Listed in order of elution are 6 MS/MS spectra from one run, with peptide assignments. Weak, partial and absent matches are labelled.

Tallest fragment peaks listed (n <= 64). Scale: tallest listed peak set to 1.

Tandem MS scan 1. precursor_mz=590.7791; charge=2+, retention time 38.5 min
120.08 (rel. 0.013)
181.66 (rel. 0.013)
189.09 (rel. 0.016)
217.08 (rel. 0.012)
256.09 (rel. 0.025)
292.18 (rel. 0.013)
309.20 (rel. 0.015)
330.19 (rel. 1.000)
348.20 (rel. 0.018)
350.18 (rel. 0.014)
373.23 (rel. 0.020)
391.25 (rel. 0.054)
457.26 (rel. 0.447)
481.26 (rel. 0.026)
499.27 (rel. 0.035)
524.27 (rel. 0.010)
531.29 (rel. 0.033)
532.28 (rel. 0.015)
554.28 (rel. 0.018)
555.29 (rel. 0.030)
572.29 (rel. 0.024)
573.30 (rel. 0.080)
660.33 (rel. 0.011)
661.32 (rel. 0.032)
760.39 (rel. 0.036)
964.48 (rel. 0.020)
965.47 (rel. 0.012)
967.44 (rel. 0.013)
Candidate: DTGFVEGQ[+0.9840]QAK
Chance of being right: 0.40
Alternatives: DTGFVEGQQ[+0.9840]AK (0.35)
The site of the modification is ambiguous.
Measured neutral mass: 1179.544 Da
Fragment assignments for the first candidate: 760.39 y7, 661.32 y6, 256.09 b3-H2O, 964.48 y9, 189.09 a2, 532.28 y5, 120.08 imm. F, 217.08 b2

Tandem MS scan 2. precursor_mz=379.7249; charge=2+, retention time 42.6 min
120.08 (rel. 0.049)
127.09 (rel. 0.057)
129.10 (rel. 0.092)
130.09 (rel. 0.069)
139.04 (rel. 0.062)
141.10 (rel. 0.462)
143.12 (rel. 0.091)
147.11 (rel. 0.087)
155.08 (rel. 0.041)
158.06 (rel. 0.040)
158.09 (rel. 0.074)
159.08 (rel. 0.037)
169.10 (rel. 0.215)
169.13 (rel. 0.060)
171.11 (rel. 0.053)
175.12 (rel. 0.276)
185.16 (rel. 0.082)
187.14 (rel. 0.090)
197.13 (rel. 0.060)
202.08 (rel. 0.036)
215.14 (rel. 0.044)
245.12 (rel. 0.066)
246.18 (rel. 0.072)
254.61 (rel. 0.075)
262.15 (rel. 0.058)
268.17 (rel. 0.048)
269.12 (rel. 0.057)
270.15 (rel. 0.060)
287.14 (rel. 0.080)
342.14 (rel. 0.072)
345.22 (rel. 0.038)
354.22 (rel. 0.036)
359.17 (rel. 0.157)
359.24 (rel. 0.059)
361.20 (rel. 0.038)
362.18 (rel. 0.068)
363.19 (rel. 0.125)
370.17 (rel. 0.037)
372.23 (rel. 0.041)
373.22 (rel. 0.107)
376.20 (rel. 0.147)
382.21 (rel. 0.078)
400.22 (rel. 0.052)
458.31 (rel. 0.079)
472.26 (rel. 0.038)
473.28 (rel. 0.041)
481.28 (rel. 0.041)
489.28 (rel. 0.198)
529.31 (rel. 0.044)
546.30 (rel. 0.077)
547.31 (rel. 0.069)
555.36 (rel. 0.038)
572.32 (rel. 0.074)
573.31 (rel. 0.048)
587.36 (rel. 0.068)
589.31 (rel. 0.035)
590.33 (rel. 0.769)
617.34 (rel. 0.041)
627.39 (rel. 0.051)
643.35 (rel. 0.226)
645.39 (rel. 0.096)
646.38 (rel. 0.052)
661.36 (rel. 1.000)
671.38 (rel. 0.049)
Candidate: MAPVIAR picked at isotope +1
Chance of being right: 0.65
Measured neutral mass: 757.435 Da (M+1 peak)
Fragment assignments: 175.12 y1, 458.31 y4, 158.09 y1-NH3, 359.24 y3, 555.36 y5

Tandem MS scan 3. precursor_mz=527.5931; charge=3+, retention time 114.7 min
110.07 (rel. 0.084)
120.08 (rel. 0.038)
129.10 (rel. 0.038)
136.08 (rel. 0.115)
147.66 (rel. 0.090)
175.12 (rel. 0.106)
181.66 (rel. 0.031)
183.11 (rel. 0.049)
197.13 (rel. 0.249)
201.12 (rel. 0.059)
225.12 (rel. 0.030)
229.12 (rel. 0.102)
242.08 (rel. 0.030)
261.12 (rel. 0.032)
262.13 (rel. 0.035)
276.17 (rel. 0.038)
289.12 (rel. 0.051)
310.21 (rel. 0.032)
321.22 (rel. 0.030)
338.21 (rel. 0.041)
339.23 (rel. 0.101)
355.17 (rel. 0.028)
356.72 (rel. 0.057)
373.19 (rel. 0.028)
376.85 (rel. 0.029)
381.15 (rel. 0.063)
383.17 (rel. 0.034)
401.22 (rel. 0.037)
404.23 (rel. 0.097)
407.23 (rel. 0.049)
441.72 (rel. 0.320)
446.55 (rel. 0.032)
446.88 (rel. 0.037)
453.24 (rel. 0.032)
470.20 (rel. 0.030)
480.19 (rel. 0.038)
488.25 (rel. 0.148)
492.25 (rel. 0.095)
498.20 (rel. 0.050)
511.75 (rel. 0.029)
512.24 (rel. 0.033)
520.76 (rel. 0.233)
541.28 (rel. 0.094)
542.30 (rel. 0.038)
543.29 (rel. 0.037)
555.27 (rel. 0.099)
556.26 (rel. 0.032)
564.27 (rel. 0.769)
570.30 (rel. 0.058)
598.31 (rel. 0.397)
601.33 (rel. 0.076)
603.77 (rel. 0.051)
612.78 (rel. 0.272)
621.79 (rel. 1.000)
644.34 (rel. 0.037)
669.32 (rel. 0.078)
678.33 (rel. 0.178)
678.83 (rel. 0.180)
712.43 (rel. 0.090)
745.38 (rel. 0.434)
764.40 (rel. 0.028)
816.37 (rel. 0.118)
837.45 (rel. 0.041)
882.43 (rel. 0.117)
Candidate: RGELGGMDYLSPER picked at isotope +1
Chance of being right: 0.75
Measured neutral mass: 1579.757 Da (M+1 peak)
Fragment assignments: 488.25 y4, 816.37 b8, 136.08 imm. Y, 175.12 y1, 601.33 y5, 570.30 b6, 401.22 y3, 764.40 y6

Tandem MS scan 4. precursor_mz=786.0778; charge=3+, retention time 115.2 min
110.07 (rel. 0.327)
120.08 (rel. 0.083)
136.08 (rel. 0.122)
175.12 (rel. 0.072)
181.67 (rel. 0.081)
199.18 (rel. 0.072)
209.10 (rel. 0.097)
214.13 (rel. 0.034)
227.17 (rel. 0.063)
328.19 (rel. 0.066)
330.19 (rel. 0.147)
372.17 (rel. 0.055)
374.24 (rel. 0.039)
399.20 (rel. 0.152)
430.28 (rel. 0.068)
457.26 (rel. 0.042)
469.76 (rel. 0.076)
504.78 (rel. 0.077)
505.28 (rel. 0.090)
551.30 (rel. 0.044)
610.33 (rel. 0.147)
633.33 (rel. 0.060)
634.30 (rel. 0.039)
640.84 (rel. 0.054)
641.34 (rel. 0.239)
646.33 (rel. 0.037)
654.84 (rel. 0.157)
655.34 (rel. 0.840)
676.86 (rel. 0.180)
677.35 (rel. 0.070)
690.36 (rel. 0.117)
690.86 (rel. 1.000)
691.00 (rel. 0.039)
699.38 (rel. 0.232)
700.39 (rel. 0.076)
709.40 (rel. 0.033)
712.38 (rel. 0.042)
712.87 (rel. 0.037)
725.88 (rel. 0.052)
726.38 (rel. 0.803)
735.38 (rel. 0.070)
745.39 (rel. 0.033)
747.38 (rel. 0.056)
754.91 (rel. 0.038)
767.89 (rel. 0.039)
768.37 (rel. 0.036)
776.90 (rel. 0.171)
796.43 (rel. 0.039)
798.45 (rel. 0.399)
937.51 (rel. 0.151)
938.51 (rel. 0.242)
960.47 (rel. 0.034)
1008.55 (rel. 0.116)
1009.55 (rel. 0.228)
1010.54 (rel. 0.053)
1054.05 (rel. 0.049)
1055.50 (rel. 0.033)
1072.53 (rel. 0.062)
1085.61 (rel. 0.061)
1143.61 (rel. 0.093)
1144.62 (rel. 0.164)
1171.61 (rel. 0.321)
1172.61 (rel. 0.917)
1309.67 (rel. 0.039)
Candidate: LIFVC[+57.0215]NPNNPTSTVVGPDALAR picked at isotope +1
Chance of being right: 0.90
Bonds covered: 10 of 21; Measured neutral mass: 2355.212 Da (M+1 peak)
Fragment assignments: 690.86 y14-NH3^2, 798.45 y8, 699.38 y7, 690.36 y14-H2O^2, 120.08 imm. F, 199.18 a2, 175.12 y1, 430.28 y4, 227.17 b2, 1072.53 b9, 1085.61 y11, 633.33 b5, 747.38 b6, 374.24 b3, 1055.50 b9-NH3

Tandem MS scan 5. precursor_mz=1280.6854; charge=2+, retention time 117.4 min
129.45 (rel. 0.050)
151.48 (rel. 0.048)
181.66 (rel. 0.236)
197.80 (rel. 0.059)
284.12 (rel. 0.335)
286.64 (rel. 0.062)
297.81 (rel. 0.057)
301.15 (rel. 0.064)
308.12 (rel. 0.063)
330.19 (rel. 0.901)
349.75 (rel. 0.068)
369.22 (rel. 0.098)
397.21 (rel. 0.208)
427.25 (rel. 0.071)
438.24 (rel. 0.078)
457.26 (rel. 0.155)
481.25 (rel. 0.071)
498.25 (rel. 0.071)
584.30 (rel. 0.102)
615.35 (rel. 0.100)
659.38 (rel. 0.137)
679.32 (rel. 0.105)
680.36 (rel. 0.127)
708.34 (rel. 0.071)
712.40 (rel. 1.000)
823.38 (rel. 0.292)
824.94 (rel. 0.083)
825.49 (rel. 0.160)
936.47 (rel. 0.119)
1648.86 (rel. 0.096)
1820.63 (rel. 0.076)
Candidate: LTPGEISLTPPDDLGIDIPPSGVQK picked at isotope +1
Chance of being right: 0.60
Measured neutral mass: 2559.356 Da (M+1 peak)
Fragment assignments: 712.40 y7, 284.12 int(PGE), 397.21 int(PGEI), 825.49 y8, 680.36 b7-H2O, 615.35 y6, 369.22 b4, 438.24 int(PPSGV), 498.25 b5

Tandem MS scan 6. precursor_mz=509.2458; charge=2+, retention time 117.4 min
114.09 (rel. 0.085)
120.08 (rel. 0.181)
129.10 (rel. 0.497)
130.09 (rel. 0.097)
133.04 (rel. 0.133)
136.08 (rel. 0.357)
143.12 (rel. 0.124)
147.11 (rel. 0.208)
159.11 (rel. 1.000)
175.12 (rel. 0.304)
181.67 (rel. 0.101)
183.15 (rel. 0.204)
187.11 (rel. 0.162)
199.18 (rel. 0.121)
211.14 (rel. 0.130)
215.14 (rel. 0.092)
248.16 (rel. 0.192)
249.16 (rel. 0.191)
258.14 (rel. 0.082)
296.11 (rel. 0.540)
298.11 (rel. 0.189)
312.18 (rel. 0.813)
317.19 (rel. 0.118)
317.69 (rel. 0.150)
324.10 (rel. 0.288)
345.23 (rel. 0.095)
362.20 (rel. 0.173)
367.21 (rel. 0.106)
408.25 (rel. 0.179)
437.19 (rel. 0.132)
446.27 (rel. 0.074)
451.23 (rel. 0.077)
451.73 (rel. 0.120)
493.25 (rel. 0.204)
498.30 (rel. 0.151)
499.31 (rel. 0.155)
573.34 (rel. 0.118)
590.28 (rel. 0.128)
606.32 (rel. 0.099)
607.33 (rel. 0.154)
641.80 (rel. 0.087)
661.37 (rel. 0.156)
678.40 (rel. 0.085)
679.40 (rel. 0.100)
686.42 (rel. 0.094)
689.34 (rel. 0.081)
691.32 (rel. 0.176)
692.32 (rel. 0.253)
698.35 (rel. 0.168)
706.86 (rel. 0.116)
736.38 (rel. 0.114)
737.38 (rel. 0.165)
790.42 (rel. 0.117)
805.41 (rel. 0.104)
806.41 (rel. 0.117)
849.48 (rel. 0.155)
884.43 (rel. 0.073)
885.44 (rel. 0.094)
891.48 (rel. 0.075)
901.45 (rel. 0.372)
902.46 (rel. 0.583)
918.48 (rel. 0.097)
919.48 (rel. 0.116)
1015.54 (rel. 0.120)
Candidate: no peptide assigned
Measured neutral mass: 1016.477 Da

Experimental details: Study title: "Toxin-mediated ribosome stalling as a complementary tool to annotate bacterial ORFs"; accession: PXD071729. organism=Mycobacterium tuberculosis H37Rv. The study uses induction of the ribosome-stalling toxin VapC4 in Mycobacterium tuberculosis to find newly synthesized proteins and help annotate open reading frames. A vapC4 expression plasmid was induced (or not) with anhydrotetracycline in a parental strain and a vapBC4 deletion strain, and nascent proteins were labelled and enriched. The digest was prepared with trypsin. Instrument used: Orbitrap Eclipse.